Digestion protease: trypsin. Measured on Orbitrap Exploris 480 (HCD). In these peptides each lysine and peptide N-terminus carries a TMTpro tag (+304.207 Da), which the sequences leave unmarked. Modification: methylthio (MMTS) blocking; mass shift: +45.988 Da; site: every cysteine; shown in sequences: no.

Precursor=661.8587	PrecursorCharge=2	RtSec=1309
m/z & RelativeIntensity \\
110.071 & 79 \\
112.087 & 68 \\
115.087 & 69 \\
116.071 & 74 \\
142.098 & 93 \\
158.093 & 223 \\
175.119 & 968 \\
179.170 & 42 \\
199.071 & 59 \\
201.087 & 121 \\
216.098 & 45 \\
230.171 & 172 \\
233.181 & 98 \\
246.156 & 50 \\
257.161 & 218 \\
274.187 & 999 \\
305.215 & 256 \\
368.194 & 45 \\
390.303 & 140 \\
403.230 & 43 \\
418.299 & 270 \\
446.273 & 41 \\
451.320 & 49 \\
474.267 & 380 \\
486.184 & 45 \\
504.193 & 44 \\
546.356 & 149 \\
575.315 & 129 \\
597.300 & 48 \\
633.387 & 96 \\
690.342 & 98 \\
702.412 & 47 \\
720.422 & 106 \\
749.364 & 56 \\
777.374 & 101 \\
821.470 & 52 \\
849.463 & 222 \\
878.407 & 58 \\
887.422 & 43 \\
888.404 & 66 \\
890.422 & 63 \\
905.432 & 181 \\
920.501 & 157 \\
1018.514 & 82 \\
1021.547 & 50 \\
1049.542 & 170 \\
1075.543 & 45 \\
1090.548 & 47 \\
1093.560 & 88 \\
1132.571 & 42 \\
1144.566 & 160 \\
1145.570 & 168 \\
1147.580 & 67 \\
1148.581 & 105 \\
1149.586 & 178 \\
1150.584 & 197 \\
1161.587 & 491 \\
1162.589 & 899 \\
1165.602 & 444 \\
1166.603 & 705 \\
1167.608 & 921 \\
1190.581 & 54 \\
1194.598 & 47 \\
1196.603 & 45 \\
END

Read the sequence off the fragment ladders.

Precursor (2+) at m/z 661.8587: neutral mass 1321.703 Da.

y series, read from the C-terminus, beginning at water plus a proton (19.018):
y1 175.119: +156.101 = R
y2 274.187: +99.068 = V
y3 403.230: +129.043 = E
y4 474.267: +71.037 = A
y6 690.342: +216.075 = perhaps D + T, or E + S (order unknown)
y7 777.374: +87.032 = S
y8 905.432: +128.058 = Q
What is left from the last y ion to MH+: 417.28 = L/I with the terminal +304.21

b ladder, starting at 1.007 for a proton, read from the N-terminus:
b1 418.299: +417.292 = L/I with the terminal +304.21
b2 546.356: +128.057 = Q
b3 633.387: +87.031 = S
b4 720.422: +87.035 = S
b5 849.463: +129.041 = E
b6 920.501: +71.038 = A
b7 1049.542: +129.041 = E
End of the b ladder to MH+ - H2O: 255.16 = perhaps R + V (order unknown)

So the match is LQSSEAEVR, and its mass works out to 1321.716 Da. The steps do not tell L from I, so the letters chosen there are not shown by the ladders.

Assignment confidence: firm, 99%
Marked peaks: y2 (274.187), y1 (175.119), y4 (474.267), b1 (418.299), tag ion (305.215), y1-NH3 (158.093), b5 (849.463), y2-NH3 (257.161), y8 (905.432), b7 (1049.542), b6 (920.501), b2 (546.356), a1 (390.303), int. EA (201.087), b4 (720.422), y7 (777.374), y6 (690.342), b3 (633.387), imm R-NH3 (112.087), y8-NH3 (888.404), a5 (821.470), a7 (1021.547), b4-H2O (702.412), int. QS (216.098), y8-H2O (887.422), y3 (403.230)